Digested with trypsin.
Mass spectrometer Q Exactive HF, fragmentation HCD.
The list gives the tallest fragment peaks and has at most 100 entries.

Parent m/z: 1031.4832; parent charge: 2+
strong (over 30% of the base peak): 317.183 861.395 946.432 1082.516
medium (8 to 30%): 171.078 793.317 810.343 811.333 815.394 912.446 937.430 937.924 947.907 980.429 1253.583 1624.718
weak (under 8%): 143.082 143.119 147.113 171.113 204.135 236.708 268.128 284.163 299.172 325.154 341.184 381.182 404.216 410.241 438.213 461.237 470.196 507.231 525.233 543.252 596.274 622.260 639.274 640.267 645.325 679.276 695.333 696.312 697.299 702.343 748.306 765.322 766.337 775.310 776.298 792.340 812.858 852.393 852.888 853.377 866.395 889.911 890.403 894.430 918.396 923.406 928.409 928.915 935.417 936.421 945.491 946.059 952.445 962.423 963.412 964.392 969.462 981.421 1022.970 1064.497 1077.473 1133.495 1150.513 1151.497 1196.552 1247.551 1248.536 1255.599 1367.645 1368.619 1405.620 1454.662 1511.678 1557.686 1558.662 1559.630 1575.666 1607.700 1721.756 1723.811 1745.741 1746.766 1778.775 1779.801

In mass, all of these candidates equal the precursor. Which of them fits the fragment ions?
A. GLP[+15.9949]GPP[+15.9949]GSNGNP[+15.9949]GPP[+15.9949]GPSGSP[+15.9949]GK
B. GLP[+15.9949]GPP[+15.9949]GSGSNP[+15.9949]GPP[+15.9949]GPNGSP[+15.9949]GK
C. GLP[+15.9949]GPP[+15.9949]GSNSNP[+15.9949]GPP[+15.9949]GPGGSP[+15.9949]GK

GLP[+15.9949]GPP[+15.9949]GSNGNP[+15.9949]GPP[+15.9949]GPSGSP[+15.9949]GK, labeled A.

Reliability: 0.90
Peak annotations:
y(21)++ 946.432
y(12) 1082.516
y(19)++ 861.395
y(3) 317.183
y(10) 912.446
y(21)-NH3++ 937.924
y(9) 815.394
b(11) 980.429
y(14) 1253.583
y(21)-H2O++ 937.430
y(18) 1624.718
int(P[+15.9949]G) 171.078
y(7) 645.325
b(11)-NH3 963.412
y(19)-NH3++ 852.888
y(11) 969.462
y(5) 461.237
y(4) 404.216
y(19)-H2O++ 852.393
y(8) 702.343
y(12)-H2O 1064.497
y(20) 1778.775
int(P[+15.9949]GPP[+15.9949]GS) 525.233
y(15) 1367.645
y(13) 1196.552
y(19) 1721.756
b(13) 1150.513
p-NH3++ 1022.970
b(11)-H2O 962.423
y(20)++ 889.911
a(2) 143.119
b(9)-NH3 792.340
y(10)-H2O 894.430
int(P[+15.9949]GP) 268.128
b(14) 1247.551
y(16) 1454.662
y(17) 1511.678
y(1) 147.113
y(3)-H2O 299.172
y(18)++ 812.858
y(2) 204.135
int(GPP[+15.9949]G) 325.154
b(8) 695.333
b(20) 1745.741
b(4) 341.184
int(P[+15.9949]G-CO) 143.082
y(11)-NH3 952.445
b(13)-NH3 1133.495
y(18)-NH3 1607.700
b(2) 171.113
b(3) 284.163
b(10) 866.395